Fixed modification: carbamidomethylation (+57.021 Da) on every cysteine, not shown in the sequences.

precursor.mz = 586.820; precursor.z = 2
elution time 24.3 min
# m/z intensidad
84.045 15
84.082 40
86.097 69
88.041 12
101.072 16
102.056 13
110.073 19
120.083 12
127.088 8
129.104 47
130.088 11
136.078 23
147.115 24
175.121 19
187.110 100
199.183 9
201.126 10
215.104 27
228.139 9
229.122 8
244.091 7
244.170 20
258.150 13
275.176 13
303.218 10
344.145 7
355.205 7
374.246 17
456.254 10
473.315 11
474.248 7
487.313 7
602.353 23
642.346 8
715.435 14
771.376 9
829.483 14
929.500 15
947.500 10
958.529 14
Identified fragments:
immonium E-18: 84.045
immonium K-17: 84.082
immonium L/I: 86.097
a1: 88.041
immonium Q: 101.072
immonium E: 102.056
y1-18: 129.104
y1-17: 130.088
y1: 147.115
a2: 187.110
VE-28 internal: 201.126
b2: 215.104
VE internal: 229.122
y2-17: 258.150
y2: 275.176
b3: 344.145
y3: 374.246
y4: 473.315
y5: 602.353
y6: 715.435
y7: 829.483
y8: 958.529
Likeliest peptide: DVENIEVVQK
Probability: 99%
Share of listed intensity explained: 71% | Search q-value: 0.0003 | Measured neutral mass: 1171.625 Da | Cleavage: one end was not made by the enzyme | Residues whose order the peaks leave open: D1-V2

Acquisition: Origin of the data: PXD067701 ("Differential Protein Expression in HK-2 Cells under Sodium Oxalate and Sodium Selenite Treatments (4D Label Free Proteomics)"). The specimen is from Homo sapiens. The sample: strain: HK-2; material: cells; treatment: sodium oxalate. The proteins had been digested by trypsin. Data were collected with HCD fragmentation on Q Exactive.